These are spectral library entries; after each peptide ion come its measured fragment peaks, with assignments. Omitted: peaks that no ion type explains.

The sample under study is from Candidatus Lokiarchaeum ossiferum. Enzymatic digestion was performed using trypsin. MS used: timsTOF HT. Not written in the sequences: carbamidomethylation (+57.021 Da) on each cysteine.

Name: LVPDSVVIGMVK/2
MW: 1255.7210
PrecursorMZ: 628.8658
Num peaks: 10
399.19 9 internal-VPDS
498.26 4 internal-PDSVV
522.79 100 y10 2+
547.32 18 y5
611.35 4 b6
646.40 13 y6
745.47 6 y7
832.50 24 y8
947.53 18 y9
1044.58 64 y10
Confidence: almost certain, 99%

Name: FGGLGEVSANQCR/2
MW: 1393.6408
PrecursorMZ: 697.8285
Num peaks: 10
561.26 13 b6
567.27 13 y10 2+
648.29 13 y5
688.82 24 parent-H2O 2+
729.36 14 b8-H2O
735.32 100 y6
818.42 22 b9
834.39 29 y7
963.42 30 y8
1020.45 42 y9
Confidence: almost certain, 99%

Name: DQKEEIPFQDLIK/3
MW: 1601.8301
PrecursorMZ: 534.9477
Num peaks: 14
357.18 6 internal-QDL
430.75 26 y7 2+
483.22 9 b4-H2O
501.23 13 b4
599.33 10 y5-NH3
612.26 10 b5-H2O
613.24 10 b5-NH3
616.37 36 y5
630.28 59 b5
680.37 9 y11 2+
715.36 13 a6
743.36 39 b6
763.44 12 y6
860.48 100 y7
Confidence: almost certain, 99%

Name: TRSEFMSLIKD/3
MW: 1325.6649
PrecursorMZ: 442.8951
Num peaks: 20
242.19 4 internal-IK
245.11 2 y2-NH3
258.15 2 b2
262.14 13 y2
314.21 2 internal-SLI
375.23 8 y3
445.25 2 internal-MSLI
446.24 10 a4
457.20 3 b4-NH3
474.23 65 b4
488.31 12 y4
575.34 64 y5
588.81 2 b10-NH3 2+
593.31 25 a5
621.30 100 b5
706.38 10 y6
724.34 3 a6
752.34 15 b6
821.36 5 b7-H2O
839.37 3 b7
Confidence: almost certain, 99%

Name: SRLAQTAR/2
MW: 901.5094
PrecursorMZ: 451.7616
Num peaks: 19
227.12 12 b2-NH3
229.13 27 y2-NH3
278.66 17 b5 2+
340.20 22 b3-NH3
347.20 12 y3
399.74 37 y7-NH3 2+
428.26 21 b4
442.76 15 parent-H2O 2+
443.25 17 parent-NH3 2+
458.24 15 y4-NH3
475.27 21 y4
546.30 100 y5
556.32 34 b5
639.35 13 b6-H2O
657.36 14 b6
659.39 93 y6
700.41 36 a7
728.41 89 b7
798.47 14 y7-NH3
Confidence: almost certain, 99%